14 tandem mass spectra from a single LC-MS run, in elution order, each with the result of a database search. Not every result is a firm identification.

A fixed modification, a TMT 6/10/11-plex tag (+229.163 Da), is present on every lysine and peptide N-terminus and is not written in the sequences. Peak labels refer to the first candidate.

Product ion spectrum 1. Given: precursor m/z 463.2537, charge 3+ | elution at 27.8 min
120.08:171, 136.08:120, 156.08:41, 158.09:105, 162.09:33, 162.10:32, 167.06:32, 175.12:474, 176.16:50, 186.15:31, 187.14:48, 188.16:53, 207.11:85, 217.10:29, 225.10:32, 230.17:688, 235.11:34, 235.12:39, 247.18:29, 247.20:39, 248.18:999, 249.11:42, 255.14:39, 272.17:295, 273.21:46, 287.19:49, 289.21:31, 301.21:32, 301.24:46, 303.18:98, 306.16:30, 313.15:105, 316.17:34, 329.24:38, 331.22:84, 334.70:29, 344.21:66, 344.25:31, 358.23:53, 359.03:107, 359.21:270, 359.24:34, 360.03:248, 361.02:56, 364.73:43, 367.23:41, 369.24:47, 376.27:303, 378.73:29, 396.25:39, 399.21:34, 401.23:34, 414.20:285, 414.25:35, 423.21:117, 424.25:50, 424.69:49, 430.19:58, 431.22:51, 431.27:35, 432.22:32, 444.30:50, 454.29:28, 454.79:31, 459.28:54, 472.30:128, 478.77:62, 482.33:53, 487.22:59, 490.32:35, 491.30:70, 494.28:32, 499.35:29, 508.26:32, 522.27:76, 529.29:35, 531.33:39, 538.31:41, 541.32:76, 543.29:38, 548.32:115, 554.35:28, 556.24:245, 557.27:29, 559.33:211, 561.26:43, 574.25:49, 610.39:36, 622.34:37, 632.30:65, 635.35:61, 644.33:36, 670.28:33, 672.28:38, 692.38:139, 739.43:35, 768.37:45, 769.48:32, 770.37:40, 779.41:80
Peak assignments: 175.12 (y1) | 303.18 (y2) | 432.22 (y3) | 561.26 (y4) | 632.30 (y5) | 499.35 (b2) | 378.73 (b4++) | 414.25 (b5++) | 478.77 (b6++) | 543.29 (b7++) | 158.09 (y1-NH3) | 414.20 (y3-H2O) | 482.33 (b2-NH3) | 610.39 (b3-NH3) | 739.43 (b4-NH3) | 230.17 (intact tag)
Rank 1: RLQEAEEQR (85%)

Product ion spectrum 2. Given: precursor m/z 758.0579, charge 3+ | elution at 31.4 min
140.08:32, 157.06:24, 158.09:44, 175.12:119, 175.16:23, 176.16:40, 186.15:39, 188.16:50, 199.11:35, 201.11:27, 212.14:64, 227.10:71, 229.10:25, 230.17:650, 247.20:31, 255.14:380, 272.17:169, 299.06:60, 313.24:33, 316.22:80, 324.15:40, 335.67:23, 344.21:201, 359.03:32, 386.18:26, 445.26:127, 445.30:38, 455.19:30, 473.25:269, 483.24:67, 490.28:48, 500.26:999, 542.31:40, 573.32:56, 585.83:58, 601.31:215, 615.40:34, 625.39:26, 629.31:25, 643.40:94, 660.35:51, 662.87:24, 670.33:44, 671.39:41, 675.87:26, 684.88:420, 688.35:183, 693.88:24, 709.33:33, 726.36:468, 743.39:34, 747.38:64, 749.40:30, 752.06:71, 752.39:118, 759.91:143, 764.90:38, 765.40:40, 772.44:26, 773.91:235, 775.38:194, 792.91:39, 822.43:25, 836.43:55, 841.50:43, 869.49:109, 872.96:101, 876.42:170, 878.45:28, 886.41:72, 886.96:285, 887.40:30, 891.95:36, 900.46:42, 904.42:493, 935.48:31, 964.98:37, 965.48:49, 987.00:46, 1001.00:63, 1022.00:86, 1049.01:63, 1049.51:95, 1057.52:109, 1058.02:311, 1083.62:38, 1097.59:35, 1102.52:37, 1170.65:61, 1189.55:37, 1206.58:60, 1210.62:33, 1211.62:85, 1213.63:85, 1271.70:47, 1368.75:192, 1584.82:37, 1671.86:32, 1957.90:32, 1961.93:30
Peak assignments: 175.12 (y1) | 272.17 (y2) | 500.26 (y4) | 629.31 (y5) | 726.36 (y6) | 1083.62 (y7) | 542.31 (y7++) | 1170.65 (y8) | 585.83 (y8++) | 1271.70 (y9) | 1584.82 (y12) | 792.91 (y12++) | 1671.86 (y13) | 836.43 (y13++) | 900.46 (y14++) | 964.98 (y15++) | 344.21 (b1) | 473.25 (b2) | 601.31 (b3) | 688.35 (b4) | 1102.52 (b8) | 1189.55 (b9) | 773.91 (b10++) | 822.43 (b11++) | 886.96 (b12++) | 935.48 (b13++) | 1001.00 (b14++) | 158.09 (y1-NH3) | 255.14 (y2-NH3) | 386.18 (y3-NH3) | 483.24 (y4-NH3) | 709.33 (y6-NH3) | 891.95 (y14-NH3++) | 670.33 (b4-H2O) | 764.90 (b10-H2O++) | 765.40 (b10-NH3++) | 878.45 (b12-NH3++) | 316.22 (a1) | 445.26 (a2) | 573.32 (a3) | 660.35 (a4) | 752.06 (prec-H2O+++) | 752.39 (prec-NH3+++) | 199.11 (internal PE-CO) | 201.11 (internal PM-CO) | 227.10 (internal PE) | 229.10 (internal PM) | 324.15 (internal PEP) | 445.30 (internal SK) | 455.19 (internal PEPM) | 643.40 (internal TSKP) | 671.39 (internal SKPE) | 230.17 (intact tag) | 965.48 (y15++ isotope)
Rank 1: NEQSAEP[Oxidation]TSKPEPMPR (65%)

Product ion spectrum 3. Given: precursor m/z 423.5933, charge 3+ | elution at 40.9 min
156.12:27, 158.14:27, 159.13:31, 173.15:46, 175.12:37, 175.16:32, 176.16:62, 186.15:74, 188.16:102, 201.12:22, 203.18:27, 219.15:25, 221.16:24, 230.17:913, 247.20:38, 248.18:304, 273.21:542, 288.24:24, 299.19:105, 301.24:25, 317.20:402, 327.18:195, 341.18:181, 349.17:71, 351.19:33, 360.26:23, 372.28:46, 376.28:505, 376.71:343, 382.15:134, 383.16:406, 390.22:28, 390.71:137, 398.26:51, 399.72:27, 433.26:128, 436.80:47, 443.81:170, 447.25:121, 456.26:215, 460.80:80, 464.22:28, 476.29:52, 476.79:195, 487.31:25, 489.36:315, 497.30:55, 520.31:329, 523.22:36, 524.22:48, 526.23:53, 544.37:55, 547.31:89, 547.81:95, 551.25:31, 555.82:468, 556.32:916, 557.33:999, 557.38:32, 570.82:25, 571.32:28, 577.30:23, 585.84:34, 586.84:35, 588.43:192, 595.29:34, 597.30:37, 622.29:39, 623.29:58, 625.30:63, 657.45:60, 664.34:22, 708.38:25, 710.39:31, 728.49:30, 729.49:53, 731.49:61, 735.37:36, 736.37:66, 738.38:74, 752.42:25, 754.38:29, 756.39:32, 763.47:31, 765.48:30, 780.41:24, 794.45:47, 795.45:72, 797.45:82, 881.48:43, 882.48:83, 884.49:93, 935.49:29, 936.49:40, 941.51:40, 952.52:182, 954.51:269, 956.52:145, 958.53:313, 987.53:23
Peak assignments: none made
Rank 1: not identified

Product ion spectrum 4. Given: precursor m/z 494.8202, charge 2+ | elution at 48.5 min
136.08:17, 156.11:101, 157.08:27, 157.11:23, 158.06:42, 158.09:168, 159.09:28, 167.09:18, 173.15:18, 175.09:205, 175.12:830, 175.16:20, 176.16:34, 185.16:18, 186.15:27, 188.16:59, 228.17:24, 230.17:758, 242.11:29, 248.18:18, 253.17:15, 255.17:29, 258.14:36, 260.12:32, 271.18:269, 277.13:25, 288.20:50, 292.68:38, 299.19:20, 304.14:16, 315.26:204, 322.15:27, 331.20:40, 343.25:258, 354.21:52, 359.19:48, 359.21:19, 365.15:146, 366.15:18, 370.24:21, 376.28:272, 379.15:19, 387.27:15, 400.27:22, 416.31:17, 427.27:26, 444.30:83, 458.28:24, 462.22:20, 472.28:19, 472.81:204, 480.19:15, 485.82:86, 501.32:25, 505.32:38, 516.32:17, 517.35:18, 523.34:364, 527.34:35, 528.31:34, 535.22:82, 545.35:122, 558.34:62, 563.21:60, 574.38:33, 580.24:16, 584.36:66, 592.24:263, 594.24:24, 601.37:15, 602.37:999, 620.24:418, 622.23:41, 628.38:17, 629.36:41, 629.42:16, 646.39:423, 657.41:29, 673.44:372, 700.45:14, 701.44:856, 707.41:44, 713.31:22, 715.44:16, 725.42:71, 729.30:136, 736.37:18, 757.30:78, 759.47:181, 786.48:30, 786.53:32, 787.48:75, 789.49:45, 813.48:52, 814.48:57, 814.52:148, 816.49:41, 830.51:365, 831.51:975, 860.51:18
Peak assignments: none made
Rank 1: unknown

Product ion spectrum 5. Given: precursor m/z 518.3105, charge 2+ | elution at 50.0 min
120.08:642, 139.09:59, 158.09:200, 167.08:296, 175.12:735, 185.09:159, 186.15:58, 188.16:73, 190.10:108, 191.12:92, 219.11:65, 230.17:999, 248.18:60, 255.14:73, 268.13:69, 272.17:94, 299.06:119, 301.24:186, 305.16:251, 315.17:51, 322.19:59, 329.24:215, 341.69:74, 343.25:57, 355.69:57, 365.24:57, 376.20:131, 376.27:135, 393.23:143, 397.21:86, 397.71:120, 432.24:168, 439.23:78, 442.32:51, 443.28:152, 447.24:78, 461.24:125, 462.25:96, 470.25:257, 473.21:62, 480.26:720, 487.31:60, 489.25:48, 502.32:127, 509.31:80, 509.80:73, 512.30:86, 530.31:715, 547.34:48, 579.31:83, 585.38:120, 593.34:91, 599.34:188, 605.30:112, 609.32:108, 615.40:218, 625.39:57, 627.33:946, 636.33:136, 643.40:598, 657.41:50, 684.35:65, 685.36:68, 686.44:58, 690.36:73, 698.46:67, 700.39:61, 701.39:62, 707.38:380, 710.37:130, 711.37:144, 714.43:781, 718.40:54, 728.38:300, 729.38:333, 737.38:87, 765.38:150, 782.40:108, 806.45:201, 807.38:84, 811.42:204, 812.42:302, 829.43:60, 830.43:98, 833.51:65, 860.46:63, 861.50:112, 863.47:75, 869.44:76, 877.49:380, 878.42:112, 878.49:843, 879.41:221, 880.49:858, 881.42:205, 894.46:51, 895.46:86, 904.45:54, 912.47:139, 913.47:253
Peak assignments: 175.12 (y1) | 322.19 (y2) | 593.34 (y5) | 707.38 (y6) | 329.24 (b1) | 443.28 (b2) | 530.31 (b3) | 643.40 (b4) | 714.43 (b5) | 861.50 (b6) | 158.09 (y1-NH3) | 305.16 (y2-NH3) | 376.20 (y3-NH3) | 690.36 (y6-NH3) | 512.30 (b3-H2O) | 625.39 (b4-H2O) | 301.24 (a1) | 502.32 (a3) | 615.40 (a4) | 686.44 (a5) | 833.51 (a6) | 509.31 (prec-H2O++) | 509.80 (prec-NH3++) | 315.17 (internal NSI) | 120.08 (immonium F) | 230.17 (intact tag)
Rank 1: VNSIAFR (70%)

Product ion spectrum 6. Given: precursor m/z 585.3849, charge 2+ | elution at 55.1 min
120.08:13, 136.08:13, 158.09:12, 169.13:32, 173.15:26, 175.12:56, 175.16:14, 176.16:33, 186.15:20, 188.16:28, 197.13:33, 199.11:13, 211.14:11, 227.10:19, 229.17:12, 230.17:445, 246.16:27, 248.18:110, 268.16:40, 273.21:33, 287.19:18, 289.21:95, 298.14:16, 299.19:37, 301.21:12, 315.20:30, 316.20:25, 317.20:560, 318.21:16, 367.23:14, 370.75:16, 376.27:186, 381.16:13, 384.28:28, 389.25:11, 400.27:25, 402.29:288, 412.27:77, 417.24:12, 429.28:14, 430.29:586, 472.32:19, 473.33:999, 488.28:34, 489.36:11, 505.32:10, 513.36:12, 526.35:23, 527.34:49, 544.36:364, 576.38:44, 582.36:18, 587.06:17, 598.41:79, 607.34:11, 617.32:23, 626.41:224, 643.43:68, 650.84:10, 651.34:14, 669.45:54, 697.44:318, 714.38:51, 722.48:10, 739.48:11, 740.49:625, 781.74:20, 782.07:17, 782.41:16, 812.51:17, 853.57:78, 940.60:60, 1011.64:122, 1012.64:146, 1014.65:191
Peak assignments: none made
Rank 1: unassigned

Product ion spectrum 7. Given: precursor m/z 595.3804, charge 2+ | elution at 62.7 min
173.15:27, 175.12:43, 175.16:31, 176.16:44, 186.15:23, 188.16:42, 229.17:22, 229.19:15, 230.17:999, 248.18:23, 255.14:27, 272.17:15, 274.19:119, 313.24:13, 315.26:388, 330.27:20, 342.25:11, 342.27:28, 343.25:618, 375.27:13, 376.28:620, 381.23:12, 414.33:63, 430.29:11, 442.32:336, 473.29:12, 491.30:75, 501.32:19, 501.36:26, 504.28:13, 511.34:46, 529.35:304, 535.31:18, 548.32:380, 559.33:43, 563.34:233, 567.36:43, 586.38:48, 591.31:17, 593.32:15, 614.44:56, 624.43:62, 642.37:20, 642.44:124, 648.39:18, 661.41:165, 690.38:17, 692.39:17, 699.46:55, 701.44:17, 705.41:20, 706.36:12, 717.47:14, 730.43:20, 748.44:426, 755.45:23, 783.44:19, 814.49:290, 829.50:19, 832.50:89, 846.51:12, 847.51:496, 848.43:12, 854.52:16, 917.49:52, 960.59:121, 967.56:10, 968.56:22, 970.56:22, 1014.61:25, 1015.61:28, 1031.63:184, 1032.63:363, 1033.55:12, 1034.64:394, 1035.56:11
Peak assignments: 376.28 (y1) | 491.30 (y2) | 661.41 (y4) | 847.51 (y6) | 343.25 (b1) | 430.29 (b2) | 529.35 (b3) | 586.38 (b4) | 699.46 (b5) | 814.49 (b6) | 473.29 (y2-H2O) | 829.50 (y6-H2O) | 511.34 (b3-H2O) | 315.26 (a1) | 501.36 (a3) | 230.17 (intact tag)
Rank 1: ISVGLDK (75%)

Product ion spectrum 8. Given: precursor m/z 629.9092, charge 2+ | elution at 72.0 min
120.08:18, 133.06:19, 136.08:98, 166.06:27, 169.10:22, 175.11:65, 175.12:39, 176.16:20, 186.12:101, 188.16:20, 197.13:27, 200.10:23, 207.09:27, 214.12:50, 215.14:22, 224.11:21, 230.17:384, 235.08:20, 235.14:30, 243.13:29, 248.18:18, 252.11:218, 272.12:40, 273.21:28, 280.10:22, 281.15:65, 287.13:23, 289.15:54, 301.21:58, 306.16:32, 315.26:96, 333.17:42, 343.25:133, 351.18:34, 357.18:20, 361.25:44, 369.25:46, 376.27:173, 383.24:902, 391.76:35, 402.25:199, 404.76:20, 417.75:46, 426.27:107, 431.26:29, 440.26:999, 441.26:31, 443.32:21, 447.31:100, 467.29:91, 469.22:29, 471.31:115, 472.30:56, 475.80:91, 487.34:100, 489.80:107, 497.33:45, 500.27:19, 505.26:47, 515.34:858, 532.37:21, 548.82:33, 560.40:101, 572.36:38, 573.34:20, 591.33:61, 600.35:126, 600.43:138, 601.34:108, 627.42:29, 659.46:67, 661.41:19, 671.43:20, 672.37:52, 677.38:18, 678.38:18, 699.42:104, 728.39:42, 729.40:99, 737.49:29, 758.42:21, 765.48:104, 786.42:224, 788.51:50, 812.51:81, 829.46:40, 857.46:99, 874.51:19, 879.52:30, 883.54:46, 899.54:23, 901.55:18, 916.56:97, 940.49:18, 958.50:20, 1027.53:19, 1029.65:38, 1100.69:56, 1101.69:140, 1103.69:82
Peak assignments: 376.27 (y1) | 447.31 (y2) | 560.40 (y3) | 659.46 (y4) | 788.51 (y5) | 916.56 (y6) | 343.25 (b1) | 471.31 (b2) | 600.35 (b3) | 699.42 (b4) | 812.51 (b5) | 883.54 (b6) | 899.54 (y6-NH3) | 315.26 (a1) | 443.32 (a2) | 572.36 (a3) | 671.43 (a4) | 230.17 (intact tag)
Rank 1: IQEVLAK (90%)

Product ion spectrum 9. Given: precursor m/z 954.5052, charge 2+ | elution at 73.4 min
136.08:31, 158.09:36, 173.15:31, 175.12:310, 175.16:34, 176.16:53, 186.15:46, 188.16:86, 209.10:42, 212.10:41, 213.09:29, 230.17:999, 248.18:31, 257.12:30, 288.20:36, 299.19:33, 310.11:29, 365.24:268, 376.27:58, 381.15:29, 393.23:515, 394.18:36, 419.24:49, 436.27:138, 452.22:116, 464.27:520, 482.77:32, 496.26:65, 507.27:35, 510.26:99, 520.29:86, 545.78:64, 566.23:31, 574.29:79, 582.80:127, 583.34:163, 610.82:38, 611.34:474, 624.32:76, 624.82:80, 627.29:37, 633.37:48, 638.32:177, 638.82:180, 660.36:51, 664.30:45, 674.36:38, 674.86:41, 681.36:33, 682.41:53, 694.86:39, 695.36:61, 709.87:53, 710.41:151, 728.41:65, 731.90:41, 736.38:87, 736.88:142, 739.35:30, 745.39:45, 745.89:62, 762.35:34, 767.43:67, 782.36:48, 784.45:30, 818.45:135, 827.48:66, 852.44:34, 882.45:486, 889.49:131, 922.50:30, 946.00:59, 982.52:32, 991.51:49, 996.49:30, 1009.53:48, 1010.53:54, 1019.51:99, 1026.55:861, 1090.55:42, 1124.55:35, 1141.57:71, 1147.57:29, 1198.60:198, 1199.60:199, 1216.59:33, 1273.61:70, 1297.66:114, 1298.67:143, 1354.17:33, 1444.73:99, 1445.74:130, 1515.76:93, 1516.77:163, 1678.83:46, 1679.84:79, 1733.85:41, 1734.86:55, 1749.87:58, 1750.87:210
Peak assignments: 175.12 (y1) | 288.20 (y2) | 419.24 (y3) | 520.29 (y4) | 633.37 (y5) | 818.45 (y7) | 889.49 (y8) | 1026.55 (y9) | 1141.57 (y10) | 1198.60 (y11) | 1297.66 (y12) | 1444.73 (y13) | 1515.76 (y14) | 393.23 (b1) | 464.27 (b2) | 611.34 (b3) | 710.41 (b4) | 767.43 (b5) | 882.45 (b6) | 1019.51 (b7) | 510.26 (b7++) | 1090.55 (b8) | 545.78 (b8++) | 1147.57 (b9) | 574.29 (b9++) | 638.32 (b10++) | 694.86 (b11++) | 158.09 (y1-NH3) | 1009.53 (y9-NH3) | 1124.55 (y10-NH3) | 736.38 (b12-H2O++) | 365.24 (a1) | 436.27 (a2) | 583.34 (a3) | 682.41 (a4) | 991.51 (a7) | 209.10 (internal HA) | 257.12 (internal AGQ) | 310.11 (internal GDH) | 381.15 (internal GDHA) | 394.18 (internal HAGQ) | 136.08 (immonium Y) | 230.17 (intact tag) | 638.82 (b10++ isotope) | 695.36 (b11++ isotope) | 736.88 (b12-H2O++ isotope) | 1010.53 (y9-NH3 isotope) | 1199.60 (y11 isotope) | 1298.67 (y12 isotope) | 1445.74 (y13 isotope) | 1516.77 (y14 isotope)
Rank 1: YAFVGDHAGQITMLR (99%)

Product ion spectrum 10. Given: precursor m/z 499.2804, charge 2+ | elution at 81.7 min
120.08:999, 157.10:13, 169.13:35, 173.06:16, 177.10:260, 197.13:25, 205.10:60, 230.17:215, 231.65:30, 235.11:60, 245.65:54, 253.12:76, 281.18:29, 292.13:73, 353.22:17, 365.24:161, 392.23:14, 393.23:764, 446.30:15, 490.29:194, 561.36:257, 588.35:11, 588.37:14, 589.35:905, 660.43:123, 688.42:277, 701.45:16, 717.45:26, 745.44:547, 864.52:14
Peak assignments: 253.12 (y2) | 393.23 (b1) | 490.29 (b2) | 589.35 (b3) | 688.42 (b4) | 745.44 (b5) | 235.11 (y2-H2O) | 292.13 (y3-H2O) | 365.24 (a1) | 561.36 (a3) | 660.43 (a4) | 717.45 (a5) | 157.10 (internal VG) | 169.13 (internal PV-CO) | 177.10 (internal GF-CO) | 197.13 (internal PV) | 205.10 (internal GF) | 353.22 (internal PVVG) | 120.08 (immonium F) | 230.17 (intact tag)
Rank 1: YPVVGFS (70%)

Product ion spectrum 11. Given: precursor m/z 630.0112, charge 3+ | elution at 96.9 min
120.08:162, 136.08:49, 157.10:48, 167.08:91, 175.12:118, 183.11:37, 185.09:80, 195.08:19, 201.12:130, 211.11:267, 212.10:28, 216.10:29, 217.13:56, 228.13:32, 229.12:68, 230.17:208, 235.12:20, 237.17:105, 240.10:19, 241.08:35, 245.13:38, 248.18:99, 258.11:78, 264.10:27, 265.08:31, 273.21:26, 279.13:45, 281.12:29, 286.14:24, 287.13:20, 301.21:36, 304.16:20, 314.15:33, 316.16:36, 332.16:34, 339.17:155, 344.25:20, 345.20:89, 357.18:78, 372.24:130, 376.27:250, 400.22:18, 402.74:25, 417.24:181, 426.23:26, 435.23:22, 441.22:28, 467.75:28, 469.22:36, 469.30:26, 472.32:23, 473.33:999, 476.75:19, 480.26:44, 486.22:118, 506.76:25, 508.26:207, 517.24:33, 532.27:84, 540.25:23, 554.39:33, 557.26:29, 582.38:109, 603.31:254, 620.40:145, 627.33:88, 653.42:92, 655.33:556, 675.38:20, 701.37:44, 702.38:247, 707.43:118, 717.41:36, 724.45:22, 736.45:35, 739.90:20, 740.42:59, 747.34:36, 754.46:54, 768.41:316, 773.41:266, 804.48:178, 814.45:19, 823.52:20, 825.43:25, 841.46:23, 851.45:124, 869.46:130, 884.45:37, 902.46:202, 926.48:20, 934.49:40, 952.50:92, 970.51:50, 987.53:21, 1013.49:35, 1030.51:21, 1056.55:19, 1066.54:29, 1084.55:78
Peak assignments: 376.27 (y1) | 473.33 (y2) | 237.17 (y2++) | 620.40 (y3) | 707.43 (y4) | 804.48 (y5) | 402.74 (y5++) | 345.20 (b1) | 508.26 (b2) | 655.33 (b3) | 768.41 (b4) | 869.46 (b5) | 970.51 (b6) | 1084.55 (b7) | 851.45 (b5-H2O) | 952.50 (b6-H2O) | 1066.54 (b7-H2O) | 480.26 (a2) | 627.33 (a3) | 740.42 (a4) | 841.46 (a5) | 1056.55 (a7) | 157.10 (internal PS-CO) | 167.08 (internal PS-H2O) | 185.09 (internal PS) | 212.10 (internal NP) | 216.10 (internal TN) | 217.13 (internal FP-CO) | 245.13 (internal FP) | 314.15 (internal PSF-H2O) | 332.16 (internal PSF) | 120.08 (immonium F) | 136.08 (immonium Y) | 230.17 (intact tag)
Rank 1: DYFLTTNPSFPK (99%)

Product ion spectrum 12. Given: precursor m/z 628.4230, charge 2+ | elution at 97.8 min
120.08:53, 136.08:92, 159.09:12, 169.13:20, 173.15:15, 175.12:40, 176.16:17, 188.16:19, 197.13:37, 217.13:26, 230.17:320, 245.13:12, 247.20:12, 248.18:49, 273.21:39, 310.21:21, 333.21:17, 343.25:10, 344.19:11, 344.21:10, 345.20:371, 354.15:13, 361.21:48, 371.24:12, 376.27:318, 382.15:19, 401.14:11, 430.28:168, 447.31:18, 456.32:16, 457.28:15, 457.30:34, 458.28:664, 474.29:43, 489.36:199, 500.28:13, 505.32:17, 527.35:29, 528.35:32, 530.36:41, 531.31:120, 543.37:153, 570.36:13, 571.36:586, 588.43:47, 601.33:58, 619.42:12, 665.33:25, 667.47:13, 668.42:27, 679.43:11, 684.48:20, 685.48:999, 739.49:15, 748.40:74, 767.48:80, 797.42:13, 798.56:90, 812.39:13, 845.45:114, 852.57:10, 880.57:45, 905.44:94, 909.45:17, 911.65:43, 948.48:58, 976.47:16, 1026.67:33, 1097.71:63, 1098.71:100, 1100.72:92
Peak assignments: 376.27 (y1) | 489.36 (y2) | 588.43 (y3) | 685.48 (y4) | 798.56 (y5) | 911.65 (y6) | 345.20 (b1) | 458.28 (b2) | 571.36 (b3) | 668.42 (b4) | 767.48 (b5) | 880.57 (b6) | 667.47 (y4-H2O) | 430.28 (a2) | 543.37 (a3) | 739.49 (a5) | 852.57 (a6) | 619.42 (prec-H2O++) | 169.13 (internal PV-CO) | 197.13 (internal PV) | 310.21 (internal IPV) | 230.17 (intact tag)
Rank 1: DLIPVIK (95%)

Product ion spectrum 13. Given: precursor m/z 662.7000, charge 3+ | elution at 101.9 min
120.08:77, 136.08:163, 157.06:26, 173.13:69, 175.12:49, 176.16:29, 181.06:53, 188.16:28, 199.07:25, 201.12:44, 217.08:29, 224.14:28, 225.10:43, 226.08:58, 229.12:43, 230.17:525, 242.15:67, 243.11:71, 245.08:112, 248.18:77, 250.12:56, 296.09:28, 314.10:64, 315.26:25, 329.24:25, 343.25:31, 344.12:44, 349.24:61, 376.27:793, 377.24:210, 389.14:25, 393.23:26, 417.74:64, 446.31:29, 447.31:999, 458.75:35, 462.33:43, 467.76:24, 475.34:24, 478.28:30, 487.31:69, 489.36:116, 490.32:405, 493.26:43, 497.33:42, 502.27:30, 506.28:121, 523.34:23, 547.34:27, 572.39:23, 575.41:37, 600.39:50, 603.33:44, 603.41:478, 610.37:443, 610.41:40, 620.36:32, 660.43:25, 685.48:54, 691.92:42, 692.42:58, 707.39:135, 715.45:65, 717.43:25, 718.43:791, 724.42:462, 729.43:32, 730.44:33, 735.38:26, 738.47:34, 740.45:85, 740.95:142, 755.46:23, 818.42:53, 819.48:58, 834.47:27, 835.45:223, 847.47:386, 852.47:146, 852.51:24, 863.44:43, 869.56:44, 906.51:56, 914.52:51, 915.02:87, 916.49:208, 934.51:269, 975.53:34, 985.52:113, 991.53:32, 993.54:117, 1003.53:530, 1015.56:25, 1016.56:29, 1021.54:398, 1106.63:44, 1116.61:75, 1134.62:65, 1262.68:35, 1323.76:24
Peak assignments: 376.27 (y1) | 447.31 (y2) | 610.37 (y3) | 724.42 (y4) | 852.47 (y5) | 377.24 (b1) | 490.32 (b2) | 603.41 (b3) | 718.43 (b4) | 847.47 (b5) | 934.51 (b6) | 1021.54 (b7) | 1134.62 (b8) | 1262.68 (b9) | 707.39 (y4-NH3) | 835.45 (y5-NH3) | 916.49 (b6-H2O) | 1003.53 (b7-H2O) | 1116.61 (b8-H2O) | 349.24 (a1) | 462.33 (a2) | 575.41 (a3) | 819.48 (a5) | 906.51 (a6) | 1106.63 (a8) | 993.54 (prec++) | 173.13 (internal SL-CO) | 199.07 (internal ES-H2O) | 201.12 (internal SL) | 217.08 (internal ES) | 229.12 (internal ID) | 242.15 (internal LQ) | 243.11 (internal QN) | 245.08 (internal DE) | 120.08 (immonium F) | 136.08 (immonium Y) | 230.17 (intact tag)
Rank 1: FLIDESSLQNYAK (99%)

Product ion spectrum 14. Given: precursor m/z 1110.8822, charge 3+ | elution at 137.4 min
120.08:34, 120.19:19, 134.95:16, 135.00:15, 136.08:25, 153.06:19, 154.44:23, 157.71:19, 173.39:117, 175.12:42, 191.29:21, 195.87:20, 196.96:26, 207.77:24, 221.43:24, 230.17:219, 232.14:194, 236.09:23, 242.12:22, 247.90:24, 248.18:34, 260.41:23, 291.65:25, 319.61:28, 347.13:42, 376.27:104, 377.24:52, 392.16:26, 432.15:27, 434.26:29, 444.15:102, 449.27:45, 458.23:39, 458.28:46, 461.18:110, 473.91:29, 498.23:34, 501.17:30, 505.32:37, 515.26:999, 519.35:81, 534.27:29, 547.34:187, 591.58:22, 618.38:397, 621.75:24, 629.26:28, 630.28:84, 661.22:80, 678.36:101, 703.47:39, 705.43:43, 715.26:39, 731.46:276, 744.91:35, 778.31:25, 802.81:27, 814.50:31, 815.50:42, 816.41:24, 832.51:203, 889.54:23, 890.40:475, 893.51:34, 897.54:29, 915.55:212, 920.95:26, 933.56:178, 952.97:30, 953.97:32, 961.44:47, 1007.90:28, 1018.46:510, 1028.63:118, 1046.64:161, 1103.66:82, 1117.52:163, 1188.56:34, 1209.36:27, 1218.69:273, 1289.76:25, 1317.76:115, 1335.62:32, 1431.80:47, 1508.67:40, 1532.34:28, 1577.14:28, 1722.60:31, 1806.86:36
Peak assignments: 175.12 (y1) | 232.14 (y2) | 458.23 (y4) | 515.26 (y5) | 630.28 (y6) | 890.40 (y8) | 961.44 (y9) | 1018.46 (y10) | 1117.52 (y11) | 1188.56 (y12) | 1335.62 (y13) | 377.24 (b1) | 434.26 (b2) | 547.34 (b3) | 618.38 (b4) | 731.46 (b5) | 832.51 (b6) | 933.56 (b7) | 1046.64 (b8) | 1103.66 (b9) | 1218.69 (b10) | 1317.76 (b11) | 1431.80 (b12) | 498.23 (y5-NH3) | 814.50 (b6-H2O) | 915.55 (b7-H2O) | 1028.63 (b8-H2O) | 519.35 (a3) | 703.47 (a5) | 1289.76 (a11) | 120.08 (immonium F) | 136.08 (immonium Y) | 230.17 (intact tag)
Rank 1: FGLALTTLGDVNGDGYGDFAVGAPYDGPEGR (90%)

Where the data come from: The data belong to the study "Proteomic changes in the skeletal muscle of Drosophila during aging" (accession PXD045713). Taxon: Drosophila melanogaster. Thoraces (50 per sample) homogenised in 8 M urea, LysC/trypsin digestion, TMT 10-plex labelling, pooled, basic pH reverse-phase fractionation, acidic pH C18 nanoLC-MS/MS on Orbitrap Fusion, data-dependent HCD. Sample conditions: run type: fraction series; strain: w1118; material: thorax (skeletal muscle), male; mixed conditions: age 1 week and 8 weeks; fraction: 2. The protease used was trypsin. The measurements used Orbitrap Fusion as the mass spectrometer and HCD for fragmentation.